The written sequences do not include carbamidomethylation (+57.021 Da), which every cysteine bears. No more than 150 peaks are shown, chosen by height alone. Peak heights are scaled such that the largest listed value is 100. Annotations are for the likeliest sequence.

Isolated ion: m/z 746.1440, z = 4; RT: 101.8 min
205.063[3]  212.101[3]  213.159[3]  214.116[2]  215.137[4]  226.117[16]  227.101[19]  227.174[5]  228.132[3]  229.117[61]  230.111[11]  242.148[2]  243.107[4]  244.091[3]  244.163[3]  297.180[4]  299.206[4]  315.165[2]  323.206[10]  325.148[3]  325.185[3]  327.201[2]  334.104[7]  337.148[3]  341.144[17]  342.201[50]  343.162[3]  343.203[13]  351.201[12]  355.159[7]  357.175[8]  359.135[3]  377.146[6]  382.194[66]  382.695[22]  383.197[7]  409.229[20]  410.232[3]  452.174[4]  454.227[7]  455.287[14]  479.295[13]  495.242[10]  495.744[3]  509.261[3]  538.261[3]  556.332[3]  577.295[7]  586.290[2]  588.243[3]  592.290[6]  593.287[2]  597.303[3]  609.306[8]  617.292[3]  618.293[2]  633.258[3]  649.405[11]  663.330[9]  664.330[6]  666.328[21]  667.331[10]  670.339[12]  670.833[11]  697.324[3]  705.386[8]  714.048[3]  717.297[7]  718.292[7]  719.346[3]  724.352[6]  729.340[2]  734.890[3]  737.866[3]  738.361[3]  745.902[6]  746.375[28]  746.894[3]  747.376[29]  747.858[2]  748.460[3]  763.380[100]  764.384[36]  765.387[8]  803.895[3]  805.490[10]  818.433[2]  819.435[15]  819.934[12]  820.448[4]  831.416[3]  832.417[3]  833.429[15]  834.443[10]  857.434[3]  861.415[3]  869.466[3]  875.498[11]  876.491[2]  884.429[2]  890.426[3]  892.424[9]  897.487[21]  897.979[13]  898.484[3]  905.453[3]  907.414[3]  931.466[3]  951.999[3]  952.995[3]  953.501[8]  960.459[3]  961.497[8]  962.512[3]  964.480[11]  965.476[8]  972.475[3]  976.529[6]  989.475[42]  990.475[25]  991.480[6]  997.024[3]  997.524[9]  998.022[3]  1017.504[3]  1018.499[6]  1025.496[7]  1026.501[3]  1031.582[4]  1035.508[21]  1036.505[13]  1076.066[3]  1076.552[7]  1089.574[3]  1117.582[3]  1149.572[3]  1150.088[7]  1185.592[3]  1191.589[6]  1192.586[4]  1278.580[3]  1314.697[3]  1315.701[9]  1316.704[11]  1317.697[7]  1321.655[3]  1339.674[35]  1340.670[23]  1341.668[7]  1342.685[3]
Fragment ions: 205.063 M[Oxidation]G internal; 212.101 TQ-18 internal; 214.116 GVG internal; 215.137 IT internal; 226.117 PGA internal; 227.101 PE internal; 227.174 IL internal; 229.117 b2; 230.111 TQ internal; 299.206 GLK internal; 327.201 GVGL internal; 342.201 b3; 343.203 b3 M+1; 351.201 PGPV internal; 355.159 EPGA internal; 359.135 TQM[Oxidation]-18 internal; 377.146 TQM[Oxidation] internal; 382.194 y7^2+; 382.695 y7^2+ M+1; 383.197 y7^2+ M+2; 409.229 y3; 410.232 y3 M+1; 455.287 b4; 495.242 y9^2+; 495.744 y9^2+ M+1; 556.332 b5; 577.295 PGPVPE internal; 609.306 y5; 666.328 y6; 667.331 y6 M+1; 670.339 y13^2+; 763.380 y7; 764.384 y7 M+1; 765.387 y7 M+2; 819.435 y16^2+; 819.934 y16^2+ M+1; 831.416 b7; 832.417 b7 M+1; 892.424 y8; 897.487 y18^2+; 952.995 y19-17^2+; 972.475 b9-17; 989.475 y9; 990.475 y9 M+1; 991.480 y9 M+2; 1076.066 y22^2+; 1117.582 y23-64^2+; 1149.572 y23^2+; 1150.088 b23-17^2+; 1185.592 y11; 1321.655 y13-18; 1339.674 y13; 1340.670 y13 M+1; 1341.668 y13 M+2
Peptide matches:
1. DILITQM[Oxidation]GTAQGVGLKPGPVPEPGAEPHR [confident, 99%]
Molecular formula: C130H213N37O41S
Monoisotopic mass: 2980.5440 Da
Error: +1.0 ppm
Cleavages seen: 16 of 28
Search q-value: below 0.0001
Taxon: Mus musculus

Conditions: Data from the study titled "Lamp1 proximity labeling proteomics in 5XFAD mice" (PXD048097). The sample analysed here came from Mus musculus. Sample details: treatment: proximity labeling with Lamp1 bait. The peptides come from proteins digested with trypsin. The fragmentation method was HCD, and the measurements were made on Q Exactive.